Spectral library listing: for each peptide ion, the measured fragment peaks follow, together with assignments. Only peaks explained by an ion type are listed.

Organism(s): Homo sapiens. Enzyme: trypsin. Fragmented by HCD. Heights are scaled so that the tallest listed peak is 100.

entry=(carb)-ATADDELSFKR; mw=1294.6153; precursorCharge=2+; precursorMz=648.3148
peak	m/z	abundance (%)	annotation
1	175.119	100	y1
2	120.081	34	imm F
3	198.087	33	b2-H2O
4	537.313	30	y4
5	1009.486	28	y8
6	115.051	26	b1
7	650.396	23	y5
8	216.098	21	b2
9	894.461	10	y7
10	779.440	10	y6
11	102.056	9	imm E
12	112.087	9	imm R-NH3
13	303.214	9	y2
14	269.124	8	b3-H2O
15	447.736	7	y7 2+
16	158.092	6	y1-NH3
17	157.108	5	y1-H2O
18	188.103	5	a2
$$$$
Est. probability: 0.99

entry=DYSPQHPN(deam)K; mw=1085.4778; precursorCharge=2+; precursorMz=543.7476
peak	m/z	abundance (%)	annotation
1	251.103	100	a2
2	721.365	48	y6
3	808.398	34	y7
4	279.098	31	b2
5	359.194	24	y3
6	136.076	22	imm Y
7	404.703	19	y7 2+
8	361.186	19	y6 2+
9	110.072	12	imm H
10	363.178	12	internal PQH
11	496.254	10	y4
12	450.210	9	internal SPQH
13	147.113	9	y1
14	366.130	8	b3
15	395.697	8	y7-H2O 2+
16	478.243	8	y4-H2O
17	129.103	7	y1-H2O
18	226.119	6	internal PQ
19	607.285	5	y5-NH3
20	130.087	4	y1-NH3
21	101.072	4	imm Q
22	213.088	4	internal PN(deam)
23	262.141	4	y2
24	185.093	4	internal SP
25	575.260	4	internal PQHPN(deam)
26	235.120	3	internal HP
27	534.741	3	precursor-H2O 2+
28	790.388	3	y7-H2O
29	348.120	2	b3-H2O
30	624.314	2	y5
31	157.098	2	internal SP-CO
32	341.180	2	y3-H2O
33	728.297	2	b6
34	486.238	1	y8 2+
35	477.226	1	y8-H2O 2+
36	338.137	1	a3
$$$$
Est. probability: 0.99

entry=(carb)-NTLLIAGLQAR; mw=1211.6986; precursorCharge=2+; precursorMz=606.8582
peak	m/z	abundance (%)	annotation
1	728.441	100	y7
2	372.188	96	b3
3	615.357	83	y6
4	841.525	83	y8
5	544.320	77	y5
6	86.097	71	imm L/I
7	259.104	69	b2
8	485.271	55	b4
9	354.177	41	b3-H2O
10	241.093	37	b2-H2O
11	101.071	28	imm Q
12	175.119	17	y1
13	158.056	16	b1
14	374.216	13	y3
15	598.359	13	b5
16	487.299	12	y4
17	84.045	11	imm Q-NH3
18	344.193	11	a3
19	246.157	9	y2
20	954.602	7	y9
21	87.056	6	imm N
22	242.149	6	internal LQ
23	231.110	6	a2
24	187.144	4	internal TL-CO
25	215.139	3	internal TL
$$$$
Est. probability: 0.99

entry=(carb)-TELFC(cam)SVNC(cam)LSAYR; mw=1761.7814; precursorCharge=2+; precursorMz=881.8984
peak	m/z	abundance (%)	annotation
1	387.187	100	b3
2	1229.539	89	y10
3	256.093	62	b2-H2O
4	1069.510	60	y9
5	1376.610	49	y11
6	274.103	42	b2
7	534.256	40	b4
8	496.251	37	y4
9	982.480	24	y8
10	409.219	23	y3
11	175.119	22	y1
12	769.367	21	y6
13	359.192	19	a3
14	338.185	17	y2
15	609.333	10	y5
16	1212.515	8	y10-NH3
17	694.287	8	b5
18	145.061	6	b1
19	308.106	3	internal FC(cam)
20	243.134	3	internal EL
21	1489.684	3	y12
22	688.801	3	y11 2+
23	133.043	3	imm C(cam)
24	261.158	3	internal LF
25	136.076	3	imm Y
$$$$
Est. probability: 0.99